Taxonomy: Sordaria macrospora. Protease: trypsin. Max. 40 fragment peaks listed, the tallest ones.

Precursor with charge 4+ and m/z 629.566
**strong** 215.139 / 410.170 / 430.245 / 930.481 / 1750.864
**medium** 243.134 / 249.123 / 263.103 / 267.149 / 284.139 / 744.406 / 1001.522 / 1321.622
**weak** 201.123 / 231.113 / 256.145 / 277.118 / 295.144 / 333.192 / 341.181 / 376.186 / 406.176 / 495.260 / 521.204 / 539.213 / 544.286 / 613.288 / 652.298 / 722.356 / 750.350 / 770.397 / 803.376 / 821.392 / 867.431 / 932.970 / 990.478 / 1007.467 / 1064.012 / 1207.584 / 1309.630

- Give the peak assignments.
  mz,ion
201.123,internal SL
215.139,a2
243.134,b2
249.123,internal EF-CO
256.145,internal PW-CO
263.103,internal FD
267.149,internal FF-CO
277.118,internal EF
284.139,internal PW
295.144,internal FF
333.192,y2
341.181,internal PDK
376.186,internal FDI
410.170,internal FFD
430.245,y3
539.213,internal EFFD
544.286,y4
652.298,b5
744.406,y6
930.481,y7
1001.522,y8
1750.864,y15

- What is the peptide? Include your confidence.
  - IEFFDIPDKTGNHAWSLNPWK [near certain, 99%]